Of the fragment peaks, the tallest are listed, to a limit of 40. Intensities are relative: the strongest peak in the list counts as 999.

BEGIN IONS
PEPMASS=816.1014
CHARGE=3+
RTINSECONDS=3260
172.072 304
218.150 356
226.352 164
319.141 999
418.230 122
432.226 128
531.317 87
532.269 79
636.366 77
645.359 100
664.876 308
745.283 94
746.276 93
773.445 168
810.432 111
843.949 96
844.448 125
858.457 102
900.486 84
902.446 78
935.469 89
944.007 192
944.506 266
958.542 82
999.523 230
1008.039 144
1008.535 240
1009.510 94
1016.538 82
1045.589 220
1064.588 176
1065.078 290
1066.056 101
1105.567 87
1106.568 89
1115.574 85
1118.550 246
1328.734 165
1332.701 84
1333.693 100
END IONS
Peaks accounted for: y2 +AK = 218.150, y4 +AE = 418.230, y5 +L = 531.317, y7 +EI = 773.445, y9 +SK(+57.02) = 1045.589, y12 +PSV = 1328.734, y12(2+) = 664.876, y15(2+) +KDD = 843.949, y16(2+) +L = 900.486, y17(2+) +S = 944.007, y18(2+) +Q = 1008.039, y19(2+) +I = 1064.588, b2 +NG = 172.072, b3 +F = 319.141, b4 +I = 432.226, b10 = 1118.550, y18-NH3(2+) = 999.523, b20-NH3(2+) = 1106.568, prec-NH3(3+) = 810.432, y15(2+) isotope = 844.448, y17(2+) isotope = 944.506, y18(2+) isotope = 1008.535
Peptide candidates: {"NGFIQSLKDDPSVSK(+57.02)EILAEAK": "70%", "something else": "30%"}
Observed mass: 2445.282 Da

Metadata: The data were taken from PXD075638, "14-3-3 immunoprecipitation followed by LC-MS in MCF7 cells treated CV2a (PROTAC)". Material from Homo sapiens was analysed. Experimental condition: strain: MCF7; material: cells; extract: pan-14-3-3 immunoprecipitation. Enzymatic digestion was performed using trypsin. Which instrument and fragmentation? Orbitrap Exploris 480 and HCD.